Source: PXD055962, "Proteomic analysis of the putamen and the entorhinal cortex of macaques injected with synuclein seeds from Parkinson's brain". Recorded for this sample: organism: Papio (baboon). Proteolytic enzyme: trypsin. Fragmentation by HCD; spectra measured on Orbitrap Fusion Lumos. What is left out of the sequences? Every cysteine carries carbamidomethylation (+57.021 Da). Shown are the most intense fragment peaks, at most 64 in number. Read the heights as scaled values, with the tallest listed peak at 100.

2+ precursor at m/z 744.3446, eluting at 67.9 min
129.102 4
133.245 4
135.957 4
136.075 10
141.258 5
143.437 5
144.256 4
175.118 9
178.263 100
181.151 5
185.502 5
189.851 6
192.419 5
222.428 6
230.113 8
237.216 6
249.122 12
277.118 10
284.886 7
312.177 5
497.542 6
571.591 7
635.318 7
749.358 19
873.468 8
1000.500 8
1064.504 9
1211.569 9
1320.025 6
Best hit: EFFDSLNEAIM(ox)R
Confidence in the match: highly likely, 90%
Calculated mass: 1486.6762 Da; Precursor error: -1.1 ppm; Share of listed intensity explained: 28%; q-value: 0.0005; Protein match: Amino acid transporter (SLC1A3, A0A2I3MPL7); Order not shown by the fragments: E1-F2, D4-L6, E8-M11
Interpreted peaks: 175.118 = y1, 635.318 = y5, 749.358 = y6, 1064.504 = y9, 1211.569 = y10, 277.118 = b2, 1000.500 = y9-CH4SO, 249.122 = a2